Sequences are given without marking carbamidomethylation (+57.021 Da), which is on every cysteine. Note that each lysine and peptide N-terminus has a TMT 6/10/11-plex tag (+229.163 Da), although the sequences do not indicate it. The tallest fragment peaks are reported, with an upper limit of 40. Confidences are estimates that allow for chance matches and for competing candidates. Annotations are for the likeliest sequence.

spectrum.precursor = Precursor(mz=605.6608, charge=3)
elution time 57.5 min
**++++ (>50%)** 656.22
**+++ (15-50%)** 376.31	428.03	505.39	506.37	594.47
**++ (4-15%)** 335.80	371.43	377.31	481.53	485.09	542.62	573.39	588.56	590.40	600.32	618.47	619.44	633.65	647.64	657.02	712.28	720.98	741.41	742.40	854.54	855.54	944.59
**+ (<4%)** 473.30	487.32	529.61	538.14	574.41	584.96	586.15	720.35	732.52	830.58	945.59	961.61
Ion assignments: 656.22 = b10(2+); 505.39 = y2; 376.31 = y1; 506.37 = y2+i; 428.03 = b6(2+); 371.43 = b5(2+); 741.41 = b5; 854.54 = b6; 590.40 = b9-H2O(2+); 573.39 = b3 or y8(2+); 542.62 = b8(2+); 377.31 = y1+i; 618.47 = y3; 481.53 = y6(2+); 944.59 = y6-NH3; 732.52 = y4; 720.35 = b11(2+); 487.32 = y2-H2O; 830.58 = y5-NH3; 961.61 = y6
Candidate sequences: {"NS(fo)NPALNDNLEK": 0.85}
Molecular formula: C71[13C]8H129N19[15N]2O27
Theoretical neutral mass: 1813.9576 Da
Error: +1.6 ppm
Explained intensity: 68%
Cleavages seen: 6 of 11
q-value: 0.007
From protein: Chloride intracellular channel protein 1 (CLIC1, O00299)
Neutral mass: 1813.961 Da

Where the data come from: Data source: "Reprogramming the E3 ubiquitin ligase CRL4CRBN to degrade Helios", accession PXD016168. The sample is from Homo sapiens. Recorded for this sample: run type: fraction series; strain: Jurkat; material: cells; health: T-cell acute lymphoblastic leukemia cell line; time: 4 hours; tmt channels: vehicle (DMSO) x3, ALV1 1 µM, ALV2 1 µM; fraction: 15. Enzyme used for proteolysis: trypsin. Acquired on Orbitrap Fusion Lumos with CID. Fragment m/z values are accurate only to about 0.5.